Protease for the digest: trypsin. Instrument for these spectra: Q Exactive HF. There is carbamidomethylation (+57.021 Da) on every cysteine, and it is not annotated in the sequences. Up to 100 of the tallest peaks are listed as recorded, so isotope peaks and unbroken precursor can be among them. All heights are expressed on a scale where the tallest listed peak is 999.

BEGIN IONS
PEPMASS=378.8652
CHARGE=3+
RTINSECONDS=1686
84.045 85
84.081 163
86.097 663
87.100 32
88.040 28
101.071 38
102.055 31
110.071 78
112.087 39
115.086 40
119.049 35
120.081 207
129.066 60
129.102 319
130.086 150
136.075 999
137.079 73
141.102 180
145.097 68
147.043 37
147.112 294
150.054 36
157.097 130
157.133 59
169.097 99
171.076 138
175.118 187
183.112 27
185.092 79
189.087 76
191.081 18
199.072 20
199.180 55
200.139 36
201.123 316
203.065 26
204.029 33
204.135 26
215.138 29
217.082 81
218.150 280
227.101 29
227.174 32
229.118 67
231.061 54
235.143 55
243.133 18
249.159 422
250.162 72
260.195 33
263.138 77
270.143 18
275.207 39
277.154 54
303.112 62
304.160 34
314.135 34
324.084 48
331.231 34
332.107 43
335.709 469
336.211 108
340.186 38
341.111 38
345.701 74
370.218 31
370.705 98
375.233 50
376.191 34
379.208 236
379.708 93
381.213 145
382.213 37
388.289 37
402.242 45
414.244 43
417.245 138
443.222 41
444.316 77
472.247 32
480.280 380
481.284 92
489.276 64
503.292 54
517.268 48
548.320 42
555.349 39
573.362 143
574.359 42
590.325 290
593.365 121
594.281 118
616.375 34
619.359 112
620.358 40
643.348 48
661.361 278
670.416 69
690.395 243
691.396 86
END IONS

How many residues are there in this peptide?
Number of residues: 10.

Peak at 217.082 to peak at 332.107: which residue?
gap=115.025; residue=aspartate (D); residue mass=115.027

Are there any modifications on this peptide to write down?
No.

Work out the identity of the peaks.
147.112: y1, 275.207: y2, 388.289: y3, 548.320: y4, 619.359: y5, 690.395: y6, 345.701: y6(2+), 402.242: y7(2+), 517.268: y9(2+), 217.082: b2, 332.107: b3, 129.102: y1-18, 130.086: y1-17, 199.072: b2-18, 189.087: a2, 84.081: imm(K-17), 86.097: imm(L/I), 88.040: imm(D), 87.100: imm(L/I) isotope, 620.358: y5 isotope, 691.396: y6 isotope

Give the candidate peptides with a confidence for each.
TDDIAACLKK
Posterior probability: 99%
Runners-up: none in contention

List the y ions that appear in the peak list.
y1, y2, y3, y4, y5, y6, y7 and y9.